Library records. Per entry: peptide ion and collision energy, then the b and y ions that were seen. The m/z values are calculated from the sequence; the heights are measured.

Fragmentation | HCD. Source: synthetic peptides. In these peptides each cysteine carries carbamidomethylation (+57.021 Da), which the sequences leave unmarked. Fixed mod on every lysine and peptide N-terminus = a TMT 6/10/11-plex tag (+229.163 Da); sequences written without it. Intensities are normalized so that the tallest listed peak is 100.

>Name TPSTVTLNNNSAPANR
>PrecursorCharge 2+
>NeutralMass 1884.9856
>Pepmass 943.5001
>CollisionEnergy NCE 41
#m/z (Th),Intensity,Annotation
175.119,43.0,y1
289.162,7.0,y2
331.218,100.0,b1
360.199,3.0,y3
422.207,3.0,y8²⁺
457.252,56.0,y4
515.303,14.0,b3
528.289,27.0,y5
615.321,20.0,y6
616.350,30.0,b4
715.419,22.0,b5
729.364,15.0,y7
816.466,24.0,b6
843.407,14.0,y8
929.551,7.0,b7
957.450,18.0,y9
1043.593,6.0,b8
1070.534,14.0,y10
1157.636,3.0,b9
1171.581,18.0,y11
1270.650,9.0,y12
1271.679,5.0,b10
1358.711,2.0,b11
1371.698,5.0,y13
1429.748,1.0,b12
1458.729,6.0,y14
1555.782,29.0,y15
1711.881,2.0,b15
$$$$

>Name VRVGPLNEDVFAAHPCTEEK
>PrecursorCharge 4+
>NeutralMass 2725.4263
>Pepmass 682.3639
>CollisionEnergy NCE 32
#m/z (Th),Intensity,Annotation
376.276,11.7,y1
448.223,5.2,y5²⁺
483.308,1.3,b7²⁺
496.750,100.0,y6²⁺
505.318,13.0,y2
547.830,2.6,b8²⁺
565.279,6.5,y7²⁺
578.988,13.0,b14³⁺
605.343,22.1,b9²⁺
611.339,1.3,b15³⁺
634.361,10.4,y3
636.316,1.3,y9²⁺
654.877,13.0,b10²⁺
664.682,5.2,b16³⁺
698.365,2.6,b17³⁺
709.850,2.6,y10²⁺
728.411,18.2,b11²⁺
735.409,23.4,y4
741.379,1.3,b18³⁺
759.385,2.6,y11²⁺
763.930,36.4,b12²⁺
799.449,57.1,b13²⁺
816.898,2.6,y12²⁺
867.978,18.2,b14²⁺
895.439,6.5,y5
938.441,1.3,y14²⁺
992.492,20.8,y6
1597.890,2.6,b13
$$$$

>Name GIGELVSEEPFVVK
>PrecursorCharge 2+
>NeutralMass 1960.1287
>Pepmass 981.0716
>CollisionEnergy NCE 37
#m/z (Th),Intensity,Annotation
287.192,36.0,b1
376.276,100.0,y1
400.276,32.0,b2
457.297,18.0,b3
475.344,67.0,y2
574.413,31.0,y3
586.340,99.0,b4
699.424,87.0,b5
721.481,8.0,y4
798.492,69.0,b6
818.534,95.0,y5
885.524,27.0,b7
947.576,17.0,y6
1014.567,40.0,b8
1076.619,10.0,y7
1143.609,70.0,b9
1163.651,33.0,y8
1240.662,6.0,b10
1262.719,13.0,y9
1375.803,7.0,y10
1387.731,15.0,b11
1486.799,12.0,b12
1504.846,2.0,y11
1561.867,7.0,y12
1585.867,8.0,b13
1674.952,2.0,y13
$$$$

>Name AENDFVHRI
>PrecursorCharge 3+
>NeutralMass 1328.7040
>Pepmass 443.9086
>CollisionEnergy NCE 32
#m/z (Th),Intensity,Annotation
213.135,17.0,y3²⁺
262.669,8.0,y4²⁺
288.203,11.0,y2
301.207,18.0,b1
336.203,6.0,y5²⁺
393.716,2.0,y6²⁺
425.262,89.0,y3
430.250,29.0,b2
524.330,55.0,y4
544.293,30.0,b3
659.320,100.0,b4
671.399,13.0,y5
786.426,3.0,y6
806.388,17.0,b5
905.457,2.0,b6
$$$$